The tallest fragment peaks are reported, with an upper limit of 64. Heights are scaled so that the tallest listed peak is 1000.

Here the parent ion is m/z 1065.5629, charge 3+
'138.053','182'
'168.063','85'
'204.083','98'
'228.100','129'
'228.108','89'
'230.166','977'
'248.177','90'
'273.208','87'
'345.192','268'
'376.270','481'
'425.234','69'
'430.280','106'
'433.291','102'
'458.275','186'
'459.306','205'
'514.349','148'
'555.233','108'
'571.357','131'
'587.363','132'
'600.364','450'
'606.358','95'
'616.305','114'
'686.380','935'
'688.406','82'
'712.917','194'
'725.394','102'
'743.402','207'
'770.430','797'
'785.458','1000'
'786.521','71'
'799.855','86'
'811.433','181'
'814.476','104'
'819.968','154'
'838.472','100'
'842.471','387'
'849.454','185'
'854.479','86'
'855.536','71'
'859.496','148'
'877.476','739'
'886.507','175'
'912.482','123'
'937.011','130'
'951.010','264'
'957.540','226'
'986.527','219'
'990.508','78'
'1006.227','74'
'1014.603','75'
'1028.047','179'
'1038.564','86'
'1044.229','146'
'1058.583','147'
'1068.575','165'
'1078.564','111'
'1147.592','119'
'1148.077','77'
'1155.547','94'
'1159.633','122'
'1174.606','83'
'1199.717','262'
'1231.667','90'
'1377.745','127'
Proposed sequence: (tmt)-DLLN(deam)GVK(tmt)PQDVDFATTATPTQM(ox)K(tmt)
Posterior probability: 98%
Competing matches: none
Modified residues: a TMT 6/10/11-plex tag on the N-terminus, deamidation on N4, a TMT 6/10/11-plex tag on K7, oxidation on M22 and a TMT 6/10/11-plex tag on K23
Formula: C132[13C]12H235N30[15N]3O45S
Calculated monoisotopic mass: 3193.7149 Da
Mass error: -15.0 ppm
Bonds covered: 15 of 22
Protein: CCA tRNA nucleotidyltransferase 1, mitochondrial (Trnt1, Q8K1J6)
Protein's organism: Mus musculus
Observed mass: 3193.667 Da
Order taken from the database: P8-Q9, T15-T18, P19-M22
Assigned peaks: whole tag 230.166; b1 345.192; y1 376.270; y5(2+) 425.234; a2 430.280; b2 458.275; y2-64 459.306; internal GVK(tmt) 514.349; internal PQDVD 555.233; b3 571.357; y3-64 587.363; b7(2+) 600.364; b4 686.380; y4-64 688.406; b9(2+) 712.917; b5-18 725.394; b5 743.402; b10(2+) 770.430; y5-64 785.458; a6 814.476; b11(2+) 819.968; b6 842.471; y5 849.454; b12(2+) 877.476; y6-64 886.507; b13(2+) 951.010; y7-64 957.540; b14(2+) 986.527; b15-18(2+) 1028.047; precursor-64(3+) 1044.229; y8-64 1058.583; b16-18(2+) 1078.564; y9-64 1159.633; b7 1199.717; y11-64 1377.745

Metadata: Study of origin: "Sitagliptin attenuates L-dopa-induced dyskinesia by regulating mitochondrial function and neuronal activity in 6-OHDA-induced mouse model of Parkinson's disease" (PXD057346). Source organism: Mus musculus. Experimental condition: run type: fraction series; material: striatum; mixed conditions: vehicle + L-dopa and sitagliptin + L-dopa; fraction: fraction 01. For digestion, trypsin was used. Mass spectrometer Orbitrap Exploris 240, fragmentation HCD.